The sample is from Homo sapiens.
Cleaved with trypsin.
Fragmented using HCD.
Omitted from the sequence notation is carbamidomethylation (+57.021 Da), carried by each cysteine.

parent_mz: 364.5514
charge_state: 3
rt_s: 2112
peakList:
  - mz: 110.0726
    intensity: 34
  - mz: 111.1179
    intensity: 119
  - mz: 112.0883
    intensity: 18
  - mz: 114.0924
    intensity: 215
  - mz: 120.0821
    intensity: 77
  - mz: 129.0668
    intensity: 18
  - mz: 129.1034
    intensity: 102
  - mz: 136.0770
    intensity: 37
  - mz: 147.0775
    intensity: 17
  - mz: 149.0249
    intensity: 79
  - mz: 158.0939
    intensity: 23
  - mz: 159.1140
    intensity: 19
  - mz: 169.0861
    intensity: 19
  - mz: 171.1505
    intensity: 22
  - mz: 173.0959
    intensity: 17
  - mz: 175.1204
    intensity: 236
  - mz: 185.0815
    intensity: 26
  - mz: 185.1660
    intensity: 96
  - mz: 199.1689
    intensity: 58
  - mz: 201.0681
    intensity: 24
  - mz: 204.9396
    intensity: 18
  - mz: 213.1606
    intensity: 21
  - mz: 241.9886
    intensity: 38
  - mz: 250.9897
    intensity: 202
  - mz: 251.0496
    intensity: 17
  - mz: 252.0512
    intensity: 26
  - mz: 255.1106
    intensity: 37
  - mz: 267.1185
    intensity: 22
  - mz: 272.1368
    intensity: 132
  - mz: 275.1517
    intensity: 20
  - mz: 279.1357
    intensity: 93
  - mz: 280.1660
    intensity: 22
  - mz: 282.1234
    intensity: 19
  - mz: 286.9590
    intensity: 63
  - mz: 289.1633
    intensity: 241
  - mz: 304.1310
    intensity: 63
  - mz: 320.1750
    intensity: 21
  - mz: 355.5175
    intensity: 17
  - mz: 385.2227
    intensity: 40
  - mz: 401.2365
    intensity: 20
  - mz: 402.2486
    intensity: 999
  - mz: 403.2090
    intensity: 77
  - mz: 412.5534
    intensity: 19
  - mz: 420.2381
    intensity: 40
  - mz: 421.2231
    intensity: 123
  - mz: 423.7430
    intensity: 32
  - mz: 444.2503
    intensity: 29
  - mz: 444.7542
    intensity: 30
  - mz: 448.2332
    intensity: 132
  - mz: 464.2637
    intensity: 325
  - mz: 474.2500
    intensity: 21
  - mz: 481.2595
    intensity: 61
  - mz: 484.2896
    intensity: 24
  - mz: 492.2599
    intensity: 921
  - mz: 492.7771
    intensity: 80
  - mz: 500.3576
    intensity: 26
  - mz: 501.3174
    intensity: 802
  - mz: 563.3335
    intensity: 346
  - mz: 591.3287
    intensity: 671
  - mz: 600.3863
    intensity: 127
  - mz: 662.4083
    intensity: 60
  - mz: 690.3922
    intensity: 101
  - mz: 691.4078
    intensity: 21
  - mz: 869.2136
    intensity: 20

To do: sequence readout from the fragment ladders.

The 3+ precursor at m/z 364.5514 corresponds to a neutral mass of 1090.632 Da.

Starting from water plus a proton (19.018), the y series reads from the C-terminus:
y1 175.1204: +156.1026 = R
y2 289.1633: +114.0429 = N
y3 402.2486: +113.0853 = L/I
y4 501.3174: +99.0688 = V
y5 600.3863: +99.0689 = V
Last y ion to whole peptide (MH+): 491.25 = a gap (residues unknown)

From the N-terminus, the b series, with one proton (1.007) as its origin:
b2 320.1750: +319.1677 = perhaps R + Y (order unknown)
b3 421.2231: +101.0481 = T
b4 492.2599: +71.0368 = A
b5 591.3287: +99.0688 = V
b6 690.3922: +99.0635 = V
Mass difference, last b ion to MH+ minus H2O: 383.24 = a gap (residues unknown)

Reading, N- to C-terminus: {319.1677}TAVVLNR (unresolved stretches are given as masses). Leu and Ile weigh the same, so both are written L.

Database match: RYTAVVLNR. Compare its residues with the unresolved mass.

RY accounts for the 319.1677 gap (calc. 319.164).
Total: 1090.625 Da calculated, 1090.632 Da from the precursor.

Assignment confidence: secure, 99%
Fragment matches:
402.2486	y3
492.2599	b4
501.3174	y4
591.3287	b5
563.3335	a5
464.2637	a4
289.1633	y2
175.1204	y1
272.1368	y2-NH3
600.3863	y5
421.2231	b3
690.3922	b6
185.1660	VL-CO internal
403.2090	b3-H2O
385.2227	y3-NH3
136.0770	imm. Y
484.2896	y4-NH3
158.0939	y1-NH3
474.2500	b4-H2O
213.1606	VL internal
320.1750	b2
112.0883	imm. R-NH3